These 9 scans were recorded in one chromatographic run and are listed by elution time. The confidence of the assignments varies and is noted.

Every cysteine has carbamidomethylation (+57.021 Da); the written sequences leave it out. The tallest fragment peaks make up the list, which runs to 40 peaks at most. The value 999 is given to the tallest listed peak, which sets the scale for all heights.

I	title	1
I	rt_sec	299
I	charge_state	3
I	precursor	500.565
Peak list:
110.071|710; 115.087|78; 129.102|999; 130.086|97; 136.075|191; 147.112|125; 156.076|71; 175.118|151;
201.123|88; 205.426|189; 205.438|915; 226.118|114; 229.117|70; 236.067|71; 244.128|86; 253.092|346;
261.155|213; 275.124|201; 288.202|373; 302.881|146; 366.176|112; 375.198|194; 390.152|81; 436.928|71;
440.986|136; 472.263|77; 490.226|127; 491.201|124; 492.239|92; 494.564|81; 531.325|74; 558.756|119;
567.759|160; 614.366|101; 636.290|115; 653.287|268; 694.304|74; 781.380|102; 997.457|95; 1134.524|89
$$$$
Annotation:
147.112: y1
261.155: y2
375.198: y3
490.226: y4
653.287: y5
781.380: y6
997.457: y8
567.759: y9^2+
636.290: y10^2+
229.117: b2
366.176: b3
129.102: y1-H2O
130.086: y1-NH3
244.128: y2-NH3
558.756: y9-H2O^2+
201.123: a2
494.564: p-H2O^3+
253.092: internal DH
275.124: internal HH
390.152: internal DHH
491.201: internal DHHT
110.071: H immonium
136.075: Y immonium
Best match: IDHHTDKYDNNK - 99%
Precursor neutral mass: 1498.673 Da

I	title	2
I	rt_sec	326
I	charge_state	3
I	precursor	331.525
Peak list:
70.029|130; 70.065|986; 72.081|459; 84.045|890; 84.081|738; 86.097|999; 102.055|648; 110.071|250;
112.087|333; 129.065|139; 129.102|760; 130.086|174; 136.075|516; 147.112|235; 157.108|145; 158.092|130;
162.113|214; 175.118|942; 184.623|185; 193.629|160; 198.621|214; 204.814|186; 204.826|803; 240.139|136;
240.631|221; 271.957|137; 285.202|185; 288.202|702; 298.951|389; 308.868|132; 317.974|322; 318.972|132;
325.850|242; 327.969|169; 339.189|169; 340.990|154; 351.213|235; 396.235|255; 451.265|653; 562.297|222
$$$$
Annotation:
175.118: y1
288.202: y2
451.265: y3
285.202: b2
157.108: y1-H2O
158.092: y1-NH3
562.297: y4-NH3
396.235: b3-H2O
198.621: b3-H2O^2+
325.850: p-NH3^3+
84.045: E-H2O immonium
84.081: K-NH3 immonium
86.097: L/I immonium
102.055: E immonium
112.087: R-NH3 immonium
136.075: Y immonium
Best match: RKEQYIR - 95%
Precursor neutral mass: 991.553 Da

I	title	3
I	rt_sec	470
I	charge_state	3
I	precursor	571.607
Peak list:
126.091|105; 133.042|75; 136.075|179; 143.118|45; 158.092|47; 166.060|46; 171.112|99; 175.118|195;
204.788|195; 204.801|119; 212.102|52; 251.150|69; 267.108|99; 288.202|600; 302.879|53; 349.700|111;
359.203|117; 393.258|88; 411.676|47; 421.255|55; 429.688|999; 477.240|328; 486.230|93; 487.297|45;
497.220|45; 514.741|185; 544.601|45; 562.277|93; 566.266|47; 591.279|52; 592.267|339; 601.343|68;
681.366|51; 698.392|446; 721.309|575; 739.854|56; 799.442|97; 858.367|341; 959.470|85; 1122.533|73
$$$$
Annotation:
175.118: y1
359.203: y3
487.297: y4
601.343: y5
698.392: y6
349.700: y6^2+
799.442: y7
959.470: y8
1122.533: y9
171.112: b1
591.279: b5
158.092: y1-NH3
681.366: y6-NH3
143.118: a1
133.042: C(cam) immonium
136.075: Y immonium
Best match: (ac)-KSM(ox)SVYCTPNKPSR - 90%; K(ac)SM(ox)SVYCTPNKPSR - 5%
The fragments leave the site open.
Precursor neutral mass: 1711.799 Da

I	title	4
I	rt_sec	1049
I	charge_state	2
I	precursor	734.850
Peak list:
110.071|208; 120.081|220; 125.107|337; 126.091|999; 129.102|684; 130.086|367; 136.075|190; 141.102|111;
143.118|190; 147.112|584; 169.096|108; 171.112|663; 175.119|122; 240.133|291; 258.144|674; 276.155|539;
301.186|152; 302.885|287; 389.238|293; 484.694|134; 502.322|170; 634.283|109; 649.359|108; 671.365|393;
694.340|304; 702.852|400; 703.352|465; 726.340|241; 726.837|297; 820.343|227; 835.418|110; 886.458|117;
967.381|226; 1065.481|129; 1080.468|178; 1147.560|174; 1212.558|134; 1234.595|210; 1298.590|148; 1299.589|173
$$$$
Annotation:
147.112: y1
276.155: y2
389.238: y3
502.322: y4
649.359: y5
835.418: y7
1298.590: y11
171.112: b1
258.144: b2
634.283: b5
820.343: b7
967.381: b8
1080.468: b9
129.102: y1-H2O
130.086: y1-NH3
1147.560: y10-CH4SO
1234.595: y11-CH4SO
240.133: b2-H2O
143.118: a1
702.852: p-CH4SO^2+
726.340: p-NH3^2+
120.081: F immonium
703.352: p-CH4SO^2+ 13C
726.837: p-NH3^2+ 13C
1299.589: y11 13C
Best match: (ac)-KSFNDDAM(ox)LIEK - 95%
Precursor neutral mass: 1467.685 Da

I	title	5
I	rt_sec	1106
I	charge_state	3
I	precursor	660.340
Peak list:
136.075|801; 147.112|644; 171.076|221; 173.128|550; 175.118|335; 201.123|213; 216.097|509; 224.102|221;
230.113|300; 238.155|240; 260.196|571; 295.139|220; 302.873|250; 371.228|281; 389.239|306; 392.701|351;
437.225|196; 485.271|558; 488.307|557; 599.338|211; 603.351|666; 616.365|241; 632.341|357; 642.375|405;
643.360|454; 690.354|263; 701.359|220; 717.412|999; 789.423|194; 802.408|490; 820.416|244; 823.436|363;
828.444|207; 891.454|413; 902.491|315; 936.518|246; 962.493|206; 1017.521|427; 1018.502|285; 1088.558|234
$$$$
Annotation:
147.112: y1
260.196: y2
389.239: y3
488.307: y4
616.365: y5
717.412: y6
902.491: y8
1017.521: y9
1088.558: y10
485.271: b4
632.341: b5
820.416: b7
891.454: b8
962.493: b9
371.228: y3-H2O
599.338: y5-NH3
828.444: y7-NH3
701.359: b6-H2O
802.408: b7-H2O
437.225: b8-H2O^2+
216.097: internal SQ
230.113: internal QT
Best match: (ac)-KSQVFSTAADGQTQVEIK - 99%
Precursor neutral mass: 1977.998 Da

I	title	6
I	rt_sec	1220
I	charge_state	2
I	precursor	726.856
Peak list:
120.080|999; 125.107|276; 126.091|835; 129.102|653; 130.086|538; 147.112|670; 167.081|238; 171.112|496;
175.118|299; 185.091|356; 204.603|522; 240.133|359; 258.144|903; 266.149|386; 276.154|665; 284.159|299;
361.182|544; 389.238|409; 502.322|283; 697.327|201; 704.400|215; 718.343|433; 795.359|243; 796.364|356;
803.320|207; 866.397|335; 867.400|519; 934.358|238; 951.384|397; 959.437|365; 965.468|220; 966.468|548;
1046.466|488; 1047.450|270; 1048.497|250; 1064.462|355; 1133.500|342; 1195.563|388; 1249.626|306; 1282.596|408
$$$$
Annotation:
147.112: y1
276.154: y2
389.238: y3
502.322: y4
704.400: y6
1048.497: y9
1195.563: y10
1282.596: y11
171.112: b1
258.144: b2
951.384: b8
1064.462: b9
129.102: y1-H2O
130.086: y1-NH3
240.133: b2-H2O
803.320: b7-NH3
934.358: b8-NH3
1046.466: b9-H2O
1047.450: b9-NH3
718.343: p-NH3^2+
120.080: F immonium
Best match: (ac)-KSFNDDAMLIEK - 98%
Precursor neutral mass: 1451.697 Da
Apparently also in the isolation window: TTPSVVAFTADGER (2+), giving y1 175.118, y3 361.182, y7 795.359, y8 866.397, y9 965.468

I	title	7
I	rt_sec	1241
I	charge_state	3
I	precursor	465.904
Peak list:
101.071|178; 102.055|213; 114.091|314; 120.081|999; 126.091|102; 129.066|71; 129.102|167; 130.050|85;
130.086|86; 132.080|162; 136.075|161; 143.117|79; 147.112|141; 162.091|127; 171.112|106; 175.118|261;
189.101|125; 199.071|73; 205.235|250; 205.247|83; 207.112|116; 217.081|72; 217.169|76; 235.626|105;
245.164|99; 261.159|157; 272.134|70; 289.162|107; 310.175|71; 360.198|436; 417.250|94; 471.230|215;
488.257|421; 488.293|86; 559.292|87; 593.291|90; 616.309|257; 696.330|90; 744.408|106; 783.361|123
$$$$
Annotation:
175.118: y1
289.162: y2
360.198: y3
488.257: y4
559.292: y5
616.309: y6
171.112: b1
417.250: b3
272.134: y2-NH3
471.230: y4-NH3
143.117: a1
129.066: internal GA
199.071: internal SE-H2O
217.081: internal SE
101.071: Q immonium
102.055: E immonium
120.081: F immonium
Best match: (ac)-KVFFSEGAQANR - 55%; K(ac)VFFSEGAQANR - 40%
The fragments leave the site open.
Precursor neutral mass: 1394.690 Da

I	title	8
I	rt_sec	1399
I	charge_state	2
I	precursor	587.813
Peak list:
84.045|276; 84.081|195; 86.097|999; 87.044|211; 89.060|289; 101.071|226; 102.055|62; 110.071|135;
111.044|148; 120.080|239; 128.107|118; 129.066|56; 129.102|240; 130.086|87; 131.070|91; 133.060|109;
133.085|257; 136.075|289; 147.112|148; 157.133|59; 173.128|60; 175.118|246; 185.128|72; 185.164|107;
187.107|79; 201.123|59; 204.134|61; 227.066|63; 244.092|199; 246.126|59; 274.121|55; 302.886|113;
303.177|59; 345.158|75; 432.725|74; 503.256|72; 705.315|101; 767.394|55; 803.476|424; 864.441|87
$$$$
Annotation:
175.118: y1
803.476: y7
244.092: b2
227.066: b2-NH3
84.045: Q-NH3 immonium
86.097: L/I immonium
101.071: Q immonium
120.080: F immonium
Best match: DQQPGTFLLR - 65%
Precursor neutral mass: 1173.611 Da

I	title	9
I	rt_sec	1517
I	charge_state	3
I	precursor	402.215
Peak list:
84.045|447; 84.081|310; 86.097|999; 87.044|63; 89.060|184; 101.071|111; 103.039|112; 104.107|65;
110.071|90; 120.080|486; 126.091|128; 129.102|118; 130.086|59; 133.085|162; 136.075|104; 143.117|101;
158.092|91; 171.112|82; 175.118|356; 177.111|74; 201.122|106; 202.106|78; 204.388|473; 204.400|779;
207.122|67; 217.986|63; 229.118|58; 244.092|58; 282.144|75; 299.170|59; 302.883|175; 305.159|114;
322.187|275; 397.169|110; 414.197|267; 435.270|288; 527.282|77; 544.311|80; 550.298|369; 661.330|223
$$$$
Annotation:
175.118: y1
322.187: y2
435.270: y3
550.298: y4
171.112: b1
299.170: b2
414.197: b3
527.282: b4
158.092: y1-NH3
305.159: y2-NH3
661.330: y5-NH3
282.144: b2-NH3
397.169: b3-NH3
143.117: a1
201.122: internal DL-CO
229.118: internal DL
244.092: internal QD
84.045: Q-NH3 immonium
84.081: K-NH3 immonium
86.097: L/I immonium
101.071: Q immonium
120.080: F immonium
Best match: (ac)-KQDLQDLFR - 75%; K(ac)QDLQDLFR - 20%
The fragments leave the site open.
Precursor neutral mass: 1203.623 Da

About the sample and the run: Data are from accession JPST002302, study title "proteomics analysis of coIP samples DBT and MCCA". The sample material stems from Mus musculus. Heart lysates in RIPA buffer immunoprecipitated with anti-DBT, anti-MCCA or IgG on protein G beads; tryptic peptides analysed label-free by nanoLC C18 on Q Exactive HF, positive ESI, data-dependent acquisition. Sample details: genotype: wild type; treatment: anti-MCCA antibody pull-down. Digested with trypsin. Fragmentation: HCD.